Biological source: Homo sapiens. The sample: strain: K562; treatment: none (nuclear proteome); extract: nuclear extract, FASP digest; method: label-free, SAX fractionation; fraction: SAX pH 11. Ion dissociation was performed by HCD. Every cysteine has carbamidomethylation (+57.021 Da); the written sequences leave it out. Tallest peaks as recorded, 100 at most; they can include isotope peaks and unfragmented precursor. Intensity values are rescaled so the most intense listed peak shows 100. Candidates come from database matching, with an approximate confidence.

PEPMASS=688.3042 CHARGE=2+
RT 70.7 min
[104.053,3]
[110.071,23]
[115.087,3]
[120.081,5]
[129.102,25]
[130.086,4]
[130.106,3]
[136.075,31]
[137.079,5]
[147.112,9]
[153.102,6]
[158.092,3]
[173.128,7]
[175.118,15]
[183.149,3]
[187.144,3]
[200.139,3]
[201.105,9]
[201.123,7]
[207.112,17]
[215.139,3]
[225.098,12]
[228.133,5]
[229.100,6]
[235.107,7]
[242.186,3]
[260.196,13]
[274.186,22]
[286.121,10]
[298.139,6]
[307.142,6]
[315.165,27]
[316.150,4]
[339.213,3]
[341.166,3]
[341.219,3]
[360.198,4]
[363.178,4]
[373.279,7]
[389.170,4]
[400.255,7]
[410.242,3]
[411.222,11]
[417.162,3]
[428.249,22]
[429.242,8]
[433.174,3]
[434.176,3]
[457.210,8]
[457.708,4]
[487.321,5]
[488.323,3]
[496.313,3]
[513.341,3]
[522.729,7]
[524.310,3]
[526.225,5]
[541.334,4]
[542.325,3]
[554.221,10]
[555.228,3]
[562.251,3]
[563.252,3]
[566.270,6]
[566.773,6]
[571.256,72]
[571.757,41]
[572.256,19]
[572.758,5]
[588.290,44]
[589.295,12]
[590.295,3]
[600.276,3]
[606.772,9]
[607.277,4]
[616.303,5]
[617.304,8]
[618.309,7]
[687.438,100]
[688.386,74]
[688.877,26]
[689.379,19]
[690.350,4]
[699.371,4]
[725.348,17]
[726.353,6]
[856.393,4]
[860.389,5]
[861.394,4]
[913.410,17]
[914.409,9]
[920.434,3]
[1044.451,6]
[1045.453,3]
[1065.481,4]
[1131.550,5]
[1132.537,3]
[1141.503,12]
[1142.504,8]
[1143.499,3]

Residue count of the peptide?
A total of 12 residues.

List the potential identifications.
YAPMGMHPMGQR
Confidence in the match: 0.99
Not ruled out: none in contention

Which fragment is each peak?
y10++	571.256
y5	588.290
y10++ 13C	571.757
imm Y	136.075
imm H	110.071
y10++ 13C2	572.256
y8	913.410
a2	207.112
y6	725.348
y1	175.118
y10	1141.503
y5 13C	589.295
int(PMG)	286.121
int(PMGMH)	554.221
y8 13C	914.409
int(PM-CO)	201.105
y11++	606.772
y10 13C	1142.504
y8++	457.210
y9++	522.729
b2	235.107
y6 13C	726.353
y9	1044.451
int(PM)	229.100
imm Y 13C	137.079
y10++ 13C3	572.758
y6++	363.178
y11++ 13C	607.277
y3	360.198
y7	856.393
y8++ 13C	457.708
y9 13C	1045.453
int(PMGM)	417.162
y5 13C2	590.295
imm M	104.053
int(PMGMH) 13C	555.228
y10 13C2	1143.499
y1-NH3	158.092

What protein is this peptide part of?
Pre-mRNA-processing factor 40 homolog A (PRPF40A, O75400), residues 63 to 74.